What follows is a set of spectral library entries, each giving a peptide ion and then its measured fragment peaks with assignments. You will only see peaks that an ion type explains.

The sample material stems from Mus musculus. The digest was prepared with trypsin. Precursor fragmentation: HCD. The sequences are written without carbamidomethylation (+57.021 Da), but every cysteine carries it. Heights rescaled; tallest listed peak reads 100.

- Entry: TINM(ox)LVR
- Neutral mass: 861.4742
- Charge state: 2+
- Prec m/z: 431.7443
Product m/z	Height	ion
158.093	1	y1-NH3
175.119	11	y1
187.144	100	a2
215.139	6	b2
262.086	3	NM(ox) internal
274.187	5	y2
311.172	2	b3-H2O
375.169	2	INM(ox) internal
387.272	5	y3
470.309	6	y4-CH4SO
534.308	3	y4
584.352	78	y5-CH4SO
631.323	3	y5-NH3
648.350	38	y5
697.437	3	y6-CH4SO
END
Match probability: 99%

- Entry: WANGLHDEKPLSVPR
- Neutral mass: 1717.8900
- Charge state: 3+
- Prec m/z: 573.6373
Product m/z	Height	ion
110.072	28	immonium H
159.092	100	immonium W
169.134	27	VP-CO internal
175.119	28	y1
197.129	8	VP internal
230.129	14	a2
253.093	9	HD internal
255.145	10	y2-NH3
258.146	7	EK internal
272.172	12	y2
334.708	12	y6^2
458.273	59	y4
571.357	34	y5
589.319	12	y10^2
668.411	81	y6
731.398	10	y13^2
777.333	13	b7-NH3
796.502	9	y7
925.547	9	y8
1040.578	10	y9
END
Match probability: 99%

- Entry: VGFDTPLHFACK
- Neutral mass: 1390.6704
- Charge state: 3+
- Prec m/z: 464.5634
Product m/z	Height	ion
110.072	18	immonium H
120.081	100	immonium F
129.103	30	a2
130.087	9	y1-NH3
147.113	22	y1
157.097	22	b2
177.102	67	GF-CO internal
205.098	31	GF internal
263.102	6	FD internal
307.144	7	y2
320.124	11	GFD internal
378.181	8	y3
436.727	7	y7^2
525.251	24	y4
566.309	10	PLHFA internal
662.309	33	y5
775.397	9	y6
872.442	52	y7
1088.522	7	y9
END
Match probability: 99%

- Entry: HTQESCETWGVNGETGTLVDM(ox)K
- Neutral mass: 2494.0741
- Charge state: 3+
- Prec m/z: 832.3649
Product m/z	Height	ion
110.072	13	immonium H
129.102	15	y1-H2O
133.043	39	immonium C(cam)
147.113	16	y1
159.092	100	immonium W
239.114	13	b2
262.085	17	CE-CO internal
290.080	45	CE internal
294.148	46	y2
359.101	34	ESC-H2O internal
377.112	34	ESC internal
409.173	54	y3
508.243	16	y4
621.328	15	y5
743.271	12	b6
779.397	33	y7
872.319	16	b7
880.445	29	y8
955.355	47	b8-H2O
973.370	50	b8
1002.508	14	y10-CH4SO
1180.548	13	y11
1216.456	27	b10
1217.466	28	b10+i
1315.530	14	b11
END
Match probability: 99%